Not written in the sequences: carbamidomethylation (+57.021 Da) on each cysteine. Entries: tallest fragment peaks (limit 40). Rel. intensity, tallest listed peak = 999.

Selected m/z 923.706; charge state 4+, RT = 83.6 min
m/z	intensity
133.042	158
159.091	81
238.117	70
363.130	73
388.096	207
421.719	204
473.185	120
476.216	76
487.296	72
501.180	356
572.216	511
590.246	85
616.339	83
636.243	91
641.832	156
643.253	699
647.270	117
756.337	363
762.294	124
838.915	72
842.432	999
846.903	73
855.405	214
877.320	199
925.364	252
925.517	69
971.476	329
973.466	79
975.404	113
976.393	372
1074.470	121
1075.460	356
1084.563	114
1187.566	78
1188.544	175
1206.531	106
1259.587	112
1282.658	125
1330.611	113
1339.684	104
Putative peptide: TTCLCPNFVNTGFIKNPSTSLGPTLEPEEVVNR [0.90]
Modified residues: only the fixed ones
Calculated monoisotopic mass: 3690.8022 Da
Observed mass: 3690.795 Da
Stretches of unproven order: T1-C3, P6-L21, P23-T24, P27-E28, V30-R33
Peak labels:
133.042	158	imm. C(cam)
159.091	81	n/a
238.117	70	n/a
363.130	73	b3
388.096	207	n/a
421.719	204	y7(2+)
473.185	120	n/a
476.216	76	b4
487.296	72	y4
501.180	356	n/a
572.216	511	n/a
590.246	85	n/a
616.339	83	y5
636.243	91	b5
641.832	156	y11(2+)
643.253	699	n/a
647.270	117	n/a
756.337	363	n/a
762.294	124	n/a
838.915	72	n/a
842.432	999	y7
846.903	73	n/a
855.405	214	n/a
877.320	199	n/a
925.364	252	n/a
925.517	69	n/a
971.476	329	y8
973.466	79	n/a
975.404	113	n/a
976.393	372	b8-H2O
1074.470	121	n/a
1075.460	356	b9-H2O
1084.563	114	y9
1187.566	78	n/a
1188.544	175	n/a
1206.531	106	n/a
1259.587	112	n/a
1282.658	125	y11
1330.611	113	n/a
1339.684	104	y12

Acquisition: Derived from Homo sapiens. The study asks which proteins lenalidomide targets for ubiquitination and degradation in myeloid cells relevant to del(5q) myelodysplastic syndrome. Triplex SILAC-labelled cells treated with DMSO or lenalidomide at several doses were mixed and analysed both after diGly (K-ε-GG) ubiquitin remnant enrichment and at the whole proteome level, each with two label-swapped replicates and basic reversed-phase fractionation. Proteolytic enzyme: trypsin. Note that fragmentation was by HCD.